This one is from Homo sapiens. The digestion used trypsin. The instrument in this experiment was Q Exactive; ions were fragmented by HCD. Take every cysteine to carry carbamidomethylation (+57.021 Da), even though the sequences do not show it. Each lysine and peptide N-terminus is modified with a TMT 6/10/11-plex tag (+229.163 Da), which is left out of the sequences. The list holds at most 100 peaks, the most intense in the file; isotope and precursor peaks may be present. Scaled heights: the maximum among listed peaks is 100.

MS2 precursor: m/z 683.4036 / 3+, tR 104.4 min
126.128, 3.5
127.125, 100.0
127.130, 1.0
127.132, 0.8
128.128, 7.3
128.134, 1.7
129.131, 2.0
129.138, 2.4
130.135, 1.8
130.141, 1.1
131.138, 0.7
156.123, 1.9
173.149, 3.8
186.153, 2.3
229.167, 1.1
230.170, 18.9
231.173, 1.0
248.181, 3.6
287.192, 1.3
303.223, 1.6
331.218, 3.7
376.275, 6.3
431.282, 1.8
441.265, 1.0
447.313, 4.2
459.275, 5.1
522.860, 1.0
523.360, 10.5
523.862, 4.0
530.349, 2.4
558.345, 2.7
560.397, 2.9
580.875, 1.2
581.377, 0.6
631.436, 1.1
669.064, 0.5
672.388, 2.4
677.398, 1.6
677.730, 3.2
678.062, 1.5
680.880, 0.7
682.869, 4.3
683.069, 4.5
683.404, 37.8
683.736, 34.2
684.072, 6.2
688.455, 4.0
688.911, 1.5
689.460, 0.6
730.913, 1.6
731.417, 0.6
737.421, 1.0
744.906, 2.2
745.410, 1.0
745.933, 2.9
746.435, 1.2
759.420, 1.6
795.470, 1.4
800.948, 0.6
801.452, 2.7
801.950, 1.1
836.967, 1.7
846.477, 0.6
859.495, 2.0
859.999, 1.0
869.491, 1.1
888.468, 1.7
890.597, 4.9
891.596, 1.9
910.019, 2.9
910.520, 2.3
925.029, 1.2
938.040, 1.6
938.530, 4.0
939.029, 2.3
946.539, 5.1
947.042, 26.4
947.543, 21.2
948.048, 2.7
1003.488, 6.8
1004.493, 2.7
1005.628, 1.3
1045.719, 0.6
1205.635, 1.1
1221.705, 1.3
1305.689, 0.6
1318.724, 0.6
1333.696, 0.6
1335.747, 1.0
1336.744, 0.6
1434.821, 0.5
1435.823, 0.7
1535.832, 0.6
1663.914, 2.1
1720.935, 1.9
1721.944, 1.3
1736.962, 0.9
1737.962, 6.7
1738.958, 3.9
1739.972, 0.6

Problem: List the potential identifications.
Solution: TQVNSEDKGALAK [0.99]

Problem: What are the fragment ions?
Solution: 127.125 tag reporter, 683.404 p+++, 683.736 p+++ iso1, 230.170 intact tag, 523.360 y6++, 128.128 tag reporter, 1003.488 b7, 376.275 y1, 684.072 p+++ iso2, 459.275 b2, 447.313 y2, 688.455 y5, 523.862 y6++ iso1, 331.218 b1, 126.128 tag reporter, 677.730 p-NH3+++, 560.397 y3, 745.933 y10++, 801.452 b11++, 1004.493 b7 iso1, 558.345 b3, 672.388 b4, 530.349 a3, 129.138 tag reporter, 744.906 b10++, 129.131 tag reporter, 859.495 y12++, 130.135 tag reporter, 431.282 a2, 888.468 b6, 836.967 b12++, 128.134 tag reporter, 303.223 a1, 759.420 b5, 677.398 p-H2O+++, 678.062 p-NH3+++ iso1, 688.911 y9++, 795.470 y11++, 746.435 y10++ iso1, 580.875 y7++, 130.141 tag reporter, 631.436 y4, 801.950 b11++ iso1, 745.410 b10++ iso1, 127.130 tag reporter, 441.265 b2-H2O, 737.421 y10-NH3++, 231.173 intact tag iso1, 859.999 y12++ iso1, 127.132 tag reporter, 131.138 tag reporter, 680.880 b8++, 581.377 y7++ iso1, 1045.719 y6, 689.460 y5 iso1

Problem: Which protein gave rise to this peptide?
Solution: Large ribosomal subunit protein eL8 (RPL7A, P62424), residues 205 to 217.

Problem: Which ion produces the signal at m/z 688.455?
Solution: m/z 688.455 is identified as y5, representing the last 5 residues (GALAK), charge 1+.